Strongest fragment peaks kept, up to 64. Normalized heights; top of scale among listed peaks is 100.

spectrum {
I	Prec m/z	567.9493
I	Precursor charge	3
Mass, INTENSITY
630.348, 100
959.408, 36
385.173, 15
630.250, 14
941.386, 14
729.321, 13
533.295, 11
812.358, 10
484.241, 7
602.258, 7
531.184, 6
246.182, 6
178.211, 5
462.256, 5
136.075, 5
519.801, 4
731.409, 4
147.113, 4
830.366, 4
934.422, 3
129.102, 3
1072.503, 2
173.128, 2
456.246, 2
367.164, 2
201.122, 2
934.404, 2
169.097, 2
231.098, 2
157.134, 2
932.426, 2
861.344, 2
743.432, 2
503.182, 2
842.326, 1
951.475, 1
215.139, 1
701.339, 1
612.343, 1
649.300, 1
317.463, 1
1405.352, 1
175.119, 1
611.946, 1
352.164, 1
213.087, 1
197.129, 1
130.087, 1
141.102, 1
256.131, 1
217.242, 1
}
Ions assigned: 147.113 -> y1 +K, 246.182 -> y2 +V, 462.256 -> y4 +SE, 533.295 -> y5 +A, 630.348 -> y6 +P, 743.432 -> y7 +I, 531.184 -> b4, 630.250 -> b5 +V, 729.321 -> b6 +V, 830.366 -> b7 +T, 959.408 -> b8 +E, 1072.503 -> b9 +I, 129.102 -> y1-H2O, 130.087 -> y1-NH3, 612.343 -> y6-H2O, 812.358 -> b7-H2O, 602.258 -> a5, 141.102 -> internal PA-CO, 169.097 -> internal PA, 173.128 -> internal VT-CO, 201.122 -> internal VT, 213.087 -> internal TE-H2O, 231.098 -> internal TE, 256.131 -> internal PAS, 352.164 -> internal DHV, 385.173 -> internal PASE, 484.241 -> internal PASEV, 136.075 -> immonium Y
Call: YDDHVVTEIPASEVK (99%)
PTMs: none; Chemical formula: C75H116N18O27; Calculated mass: 1700.8257 Da; Precursor mass error: +0.2 ppm; Matched intensity: 82%; Protein match: Ubiquitin carboxyl-terminal hydrolase (LOC113501671, A0A7E5WDB1); Residues: 909-923; Observed mass: 1700.826 Da; Stretches of unproven order: Y1-H4, S12-E13

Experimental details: Species in the dataset: Spodoptera frugiperda and Trichoplusia ni. Experimental condition: strain: High Five; material: cells; extract: tryptic peptides, high pH reversed-phase prefractionated; method: MaxQuant Andromeda peak list, HCD FTMS. Cleavage enzyme: trypsin. Fragment peaks have been charge-reduced to 1+ wherever their charge could be determined.